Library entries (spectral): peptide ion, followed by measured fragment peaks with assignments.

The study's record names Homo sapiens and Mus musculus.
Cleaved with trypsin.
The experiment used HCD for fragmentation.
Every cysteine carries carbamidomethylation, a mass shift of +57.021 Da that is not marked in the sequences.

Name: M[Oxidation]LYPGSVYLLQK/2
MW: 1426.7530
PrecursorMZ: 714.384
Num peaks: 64
110.071 9
111.624 3
120.081 8
129.102 13 y1-H2O
130.086 5 y1-NH3
136.076 35 Imm-Y
141.102 5
143.118 2
147.113 8 y1
155.081 4 int. PG
169.133 13
173.128 4
175.118 5
183.149 3
197.128 10 b2-CH4SO
201.123 3
233.132 60 a2
242.114 3 int. PGS
242.149 4 int. LQ
244.165 2
257.162 3 y2-H2O
258.144 5 y2-NH3
261.126 62 b2
275.172 5 y2
286.153 2
323.172 4
332.158 8
341.181 6 int. PGSV
360.192 21 b3-CH4SO
388.257 6 y3
406.179 4 b3-H2O
424.190 55 b3
476.254 4
501.340 9 y4
502.793 10 y9^2
504.243 8 int. PGSVY
584.325 5 y10^2
589.344 4
599.333 7
617.330 14 int. PGSVYL
664.405 10 y5
671.346 3
682.375 3
696.358 2
702.420 3
705.361 3
712.403 4
724.372 2
730.416 11
763.467 3 y6
780.398 2
850.503 3 y7
858.471 8
876.467 2
893.472 2
907.525 9 y8
969.509 4
986.565 2 y9-H2O
987.567 4
1004.577 100 y9
1006.570 3
1167.642 18 y10
1201.599 5
1290.695 2
Chance of being right: 99%

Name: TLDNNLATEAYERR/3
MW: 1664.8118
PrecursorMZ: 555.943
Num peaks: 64
110.071 30
120.081 50
127.086 5
129.066 5
129.102 30
130.086 7
136.076 16 Imm-Y
143.117 6
147.113 14
167.092 5
175.119 14 y1
187.144 87 a2
191.118 17
195.087 9
200.103 7
215.139 13 b2
219.112 9
230.076 5
249.160 10
331.218 6 y2
385.198 7
413.195 4
418.202 17
446.258 5
446.713 16
447.206 9
462.727 5 y7^2
472.726 11
478.253 5
482.228 13
492.263 8
498.248 10 y8^2
499.298 6
500.777 7
538.250 6
542.295 45
546.766 6
547.252 12
584.293 11
611.814 7 y10^2
634.322 5
660.324 4 y11-NH3^2
668.835 31 y11^2
677.338 5 y5-NH3
680.375 9
698.336 28
717.339 5 y12-H2O^2
717.833 11 y12-NH3^2
726.346 100 y12^2
733.319 6
762.385 5
767.379 5
778.378 6
779.443 7
782.891 10 y13^2
834.362 6
835.378 8
892.418 19
893.440 10
894.465 9
907.420 6 y7-NH3
944.447 7
963.448 6
978.468 6 y8-NH3
Chance of being right: 99%

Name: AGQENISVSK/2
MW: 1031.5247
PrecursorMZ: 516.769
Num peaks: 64
129.066 44 b2
129.102 14 y1-H2O
130.086 9 y1-NH3
141.065 3
146.092 17
147.113 21 y1
169.061 11
175.119 3
186.087 28 int. GQ
186.123 5
200.139 4 int. NI-CO
213.086 3
216.133 11 y2-H2O
222.656 5
228.134 7 int. NI
229.129 7 a3
230.114 3 int. QE-CO
234.144 64 y2
241.082 10
244.092 5 int. EN
257.124 23 b3
258.108 7 int. QE
297.156 4
298.104 5
315.129 5 int. GQE
333.213 20 y3
337.112 3
355.124 12
357.177 4 int. ENI
358.173 4 a4
369.138 3 b4-NH3
386.167 6 b4
402.237 3 y4-H2O
420.245 79 y4
420.318 3
422.207 3
426.200 5
434.730 4
440.209 8
443.734 43 y8-H2O^2
452.742 7 y8^2
463.731 8
466.156 4
468.208 4
472.735 17 y9-NH3^2
483.183 5 b5-NH3
500.210 4 b5
507.768 3 prec-H2O^2
525.260 4
533.328 21 y5
537.231 5
613.298 4 b6
630.349 4 y6-NH3
647.371 47 y6
658.820 3
667.324 4
758.406 14 y7-H2O
759.396 7
776.414 100 y7
869.428 3
887.445 16 y8-NH3
904.470 13 y8
944.470 9 y9-NH3
961.496 17 y9
Chance of being right: 99%

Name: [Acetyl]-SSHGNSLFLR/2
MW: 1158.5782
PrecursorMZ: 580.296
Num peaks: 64
110.071 50 Imm-H
120.081 3 Imm-F
129.102 2
147.112 2
158.092 2 y1-NH3
175.119 16 y1
195.087 3 int. HG
197.103 6 int. SH-CO
199.070 3 b2-H2O
201.122 2 int. SL
214.154 2
225.098 7 int. SH
229.117 3
271.175 3 y2-NH3
282.118 2 int. SHG
288.203 4 y2
290.123 2
308.136 5
326.146 12 a3
336.130 5 b3-H2O
354.140 14 b3
411.161 5 b4
418.243 2 y3-NH3
435.270 5 y3
463.253 2 y8-H2O^2
463.747 3 y8-NH3^2
472.258 44 y8^2
489.251 4
497.766 2
498.257 5
507.260 2 y9-NH3^2
515.774 14 y9^2
523.759 2
525.206 3 b5
541.283 2
547.279 2
548.356 3 y4
553.280 2
559.292 2
562.285 13
562.777 3
571.294 11 prec-H2O^2
571.782 8 prec-NH3^2
594.227 2 b6-H2O
612.232 3 b6
635.387 9 y5
702.368 5
707.312 4 b7-H2O
718.389 2
725.318 2 b7
732.404 2 y6-NH3
749.430 19 y6
769.377 1
788.434 2 y7-H2O
789.425 5 y7-NH3
806.451 100 y7
817.403 3
819.436 4
872.388 6 b8
918.509 3
930.479 2
943.512 9 y8
1030.550 2 y9
1045.505 1
Chance of being right: 99%

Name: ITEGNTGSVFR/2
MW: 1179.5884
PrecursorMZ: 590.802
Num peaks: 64
110.071 14
120.081 13 Imm-F
129.066 6
129.102 17
130.086 8
136.076 6
142.122 6
145.097 16
147.113 12
157.133 7
161.092 7
173.092 29
175.119 11 y1
185.128 7
187.144 16 a2
197.128 29 b2-H2O
203.103 6
215.139 100 b2
225.124 10
243.134 19
258.108 6
286.176 11
294.147 7
308.160 18
326.172 31 b3-H2O
344.182 6 b3
351.204 6
379.198 17
395.195 7
397.210 23
415.219 11
462.214 5
515.282 27
562.276 6
565.307 11 y5
579.280 47
580.283 48
586.320 19
629.334 7
650.319 26
651.320 33
664.307 10
666.354 8 y6
699.399 7
700.412 12
763.400 16
764.406 21
771.448 9
780.395 9 y7
793.347 20
815.380 6
820.397 5 y8-NH3
834.431 6
835.444 16
837.421 36 y8
871.485 10
872.492 27
906.446 11
919.453 5
935.482 10
936.485 30
966.460 40 y9
993.469 15
1067.510 23 y10
Chance of being right: 99%